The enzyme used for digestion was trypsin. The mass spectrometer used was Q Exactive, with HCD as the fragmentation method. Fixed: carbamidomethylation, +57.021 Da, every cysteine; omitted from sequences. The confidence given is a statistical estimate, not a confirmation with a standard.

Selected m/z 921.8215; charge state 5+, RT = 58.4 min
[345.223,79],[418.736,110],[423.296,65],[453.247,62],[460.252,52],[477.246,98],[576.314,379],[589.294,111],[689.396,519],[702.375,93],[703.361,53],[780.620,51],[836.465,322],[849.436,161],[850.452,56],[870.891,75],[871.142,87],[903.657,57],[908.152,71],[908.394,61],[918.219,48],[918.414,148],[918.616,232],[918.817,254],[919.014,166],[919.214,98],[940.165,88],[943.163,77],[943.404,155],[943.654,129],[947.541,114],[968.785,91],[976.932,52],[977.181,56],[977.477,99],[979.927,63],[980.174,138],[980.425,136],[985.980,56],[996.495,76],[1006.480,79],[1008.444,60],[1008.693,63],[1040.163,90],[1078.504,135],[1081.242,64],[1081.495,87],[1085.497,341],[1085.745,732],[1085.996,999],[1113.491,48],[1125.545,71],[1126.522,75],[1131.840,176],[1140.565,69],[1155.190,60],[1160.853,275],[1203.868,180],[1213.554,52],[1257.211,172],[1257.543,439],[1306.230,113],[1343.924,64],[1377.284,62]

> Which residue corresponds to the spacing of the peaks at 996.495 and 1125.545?
Between the peaks lies a gap of 129.050, matching glutamate (E), for which the residue mass is 129.043.

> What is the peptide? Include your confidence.
HEPLVLFCESCDTLTCRDCQLNAHKDHQYQFLEDAVR (99%)

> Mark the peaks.
| m/z | ion |
|---|---|
| 689.40 | b6 |
| 1257.54 | y30 3+ isotope |
| 576.31 | b5 |
| 836.47 | b7 |
| 1160.85 | y28 3+ |
| 918.82 | p-NH3 5+ 2nd isotope |
| 918.62 | p-NH3 5+ isotope |
| 1203.87 | y29 3+ |
| 1131.84 | y27 3+ |
| 1257.21 | y30 3+ |
| 919.01 | p-NH3 5+ 3rd isotope |
| 849.44 | y7 |
| 918.41 | p-NH3 5+ |
| 1078.50 | y26 3+ |
| 1306.23 | y31 3+ |
| 589.29 | y5 |
| 418.74 | b7 2+ |
| 977.48 | y16-NH3 2+ |
| 477.25 | b4 |
| 702.38 | y6 |
| 968.79 | y23 3+ |
| 1040.16 | y25 3+ |
| 1006.48 | y24 3+ |
| 345.22 | y3 |
| 996.50 | b8 |
| 1125.55 | b9 |
| 1140.57 | y9 |
| 423.30 | internal PLVL |
| 1343.92 | y32 3+ |
| 985.98 | y16 2+ |
| 460.25 | y4 |
| 918.22 | p-H2O 5+ |

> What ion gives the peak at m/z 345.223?
Ion y3 is the peak at m/z 345.223: the last 3 residues (AVR), charge 1+.

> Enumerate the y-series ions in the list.
y3, y4, y5, y6, y7, y9, y16, y23, y24, y25, y26, y27, y28, y29, y30, y31 and y32.

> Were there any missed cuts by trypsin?
Cleavage was missed after R17 and K25, for a total of 2.

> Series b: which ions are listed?
b4, b5, b6, b7, b8 and b9.